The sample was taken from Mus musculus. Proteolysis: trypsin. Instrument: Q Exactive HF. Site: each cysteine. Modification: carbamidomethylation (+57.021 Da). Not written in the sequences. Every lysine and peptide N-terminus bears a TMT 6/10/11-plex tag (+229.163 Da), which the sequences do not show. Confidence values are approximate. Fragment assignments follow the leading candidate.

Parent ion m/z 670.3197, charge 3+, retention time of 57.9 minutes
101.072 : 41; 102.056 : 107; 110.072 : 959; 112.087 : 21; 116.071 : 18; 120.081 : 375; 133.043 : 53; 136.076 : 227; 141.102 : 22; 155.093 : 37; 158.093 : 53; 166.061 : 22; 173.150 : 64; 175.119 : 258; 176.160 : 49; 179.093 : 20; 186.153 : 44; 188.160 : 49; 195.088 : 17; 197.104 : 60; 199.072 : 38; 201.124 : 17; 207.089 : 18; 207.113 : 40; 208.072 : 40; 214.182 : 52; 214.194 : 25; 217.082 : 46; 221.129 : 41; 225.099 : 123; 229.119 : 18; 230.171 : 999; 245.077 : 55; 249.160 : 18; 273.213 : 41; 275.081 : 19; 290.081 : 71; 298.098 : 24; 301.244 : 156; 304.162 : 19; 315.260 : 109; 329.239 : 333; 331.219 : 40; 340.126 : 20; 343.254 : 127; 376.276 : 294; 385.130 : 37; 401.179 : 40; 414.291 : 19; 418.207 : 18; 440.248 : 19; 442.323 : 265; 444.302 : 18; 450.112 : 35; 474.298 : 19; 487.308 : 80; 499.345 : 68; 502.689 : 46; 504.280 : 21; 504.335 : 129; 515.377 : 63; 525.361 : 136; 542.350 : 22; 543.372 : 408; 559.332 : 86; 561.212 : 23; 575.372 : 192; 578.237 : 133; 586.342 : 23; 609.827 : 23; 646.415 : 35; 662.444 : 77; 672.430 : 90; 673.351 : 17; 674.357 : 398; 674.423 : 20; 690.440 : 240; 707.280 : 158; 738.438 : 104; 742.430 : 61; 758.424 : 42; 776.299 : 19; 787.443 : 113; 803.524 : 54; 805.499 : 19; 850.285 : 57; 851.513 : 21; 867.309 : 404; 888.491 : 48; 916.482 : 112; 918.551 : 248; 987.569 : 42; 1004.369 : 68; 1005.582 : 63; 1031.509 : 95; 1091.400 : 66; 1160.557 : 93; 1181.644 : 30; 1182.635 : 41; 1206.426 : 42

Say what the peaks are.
[(102.056, "imm E"), (110.072, "imm H"), (112.087, "imm R-NH3"), (120.081, "imm F"), (133.043, "imm C(cam)"), (158.093, "y1-NH3"), (175.119, "y1"), (197.104, "int(SH-CO)"), (201.124, "int(LD-CO)"), (207.089, "int(SH-H2O)"), (225.099, "int(SH)"), (229.119, "int(LD)"), (230.171, "whole tag"), (275.081, "int(CN)"), (290.081, "int(CE)"), (298.098, "int(HC)"), (301.244, "a1"), (304.162, "y2"), (329.239, "b1"), (340.126, "int(DSH)"), (385.130, "int(SHC)"), (401.179, "y3-NH3"), (418.207, "y3"), (442.323, "b2"), (450.112, "int(CEC)"), (502.689, "y7(2+)"), (515.377, "a3"), (525.361, "b3-H2O"), (543.372, "b3"), (561.212, "y4-NH3"), (578.237, "y4"), (662.444, "a4"), (672.430, "b4-H2O"), (690.440, "b4"), (707.280, "y5"), (803.524, "b5"), (850.285, "y6-NH3"), (867.309, "y6"), (918.551, "b6"), (987.569, "b7-H2O"), (1004.369, "y7"), (1005.582, "b7"), (1091.400, "y8"), (1206.426, "y9")]

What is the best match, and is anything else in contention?
VLTFLDSHCECNER (0.99)

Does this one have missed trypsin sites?
No missed sites.

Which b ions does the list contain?
b1, b2, b3, b4, b5, b6 and b7.

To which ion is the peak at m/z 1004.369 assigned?
mz=1004.369; ion=y7; description=the last 7 residues (HCECNER), charge 1+

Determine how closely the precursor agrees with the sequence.
The calculated m/z is 670.3188, so the error is +1.4 ppm.